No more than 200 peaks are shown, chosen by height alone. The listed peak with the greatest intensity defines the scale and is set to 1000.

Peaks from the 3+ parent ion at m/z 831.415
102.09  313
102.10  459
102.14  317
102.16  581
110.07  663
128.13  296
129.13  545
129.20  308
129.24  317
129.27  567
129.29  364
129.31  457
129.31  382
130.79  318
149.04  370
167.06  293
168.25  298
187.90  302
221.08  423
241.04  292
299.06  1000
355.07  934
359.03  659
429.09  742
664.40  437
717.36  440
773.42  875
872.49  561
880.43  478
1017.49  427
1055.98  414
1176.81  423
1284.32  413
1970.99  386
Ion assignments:
y(6): 717.36
y(7) +Y: 880.43
y(8) +H: 1017.49
b(4): 773.42
immonium H: 110.07
reporter: 128.13
reporter: 129.13
Call: [TMT6plex]-DLEWVIFDEVHYINDAER (prob. 60%)
Observed mass: 2491.223 Da

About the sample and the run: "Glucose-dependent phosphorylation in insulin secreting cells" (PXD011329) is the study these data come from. The biological source of the sample is Rattus norvegicus. Conditions of this sample: strain: INS-1E; material: cell lysate; medium: Krebs-Ringer bicarbonate HEPES buffer; multiplexed conditions: high glucose 16.7 mM and low glucose 2.5 mM at 5, 30 and 60 min. The peptides come from proteins digested with trypsin. Data were collected on LTQ Orbitrap Elite.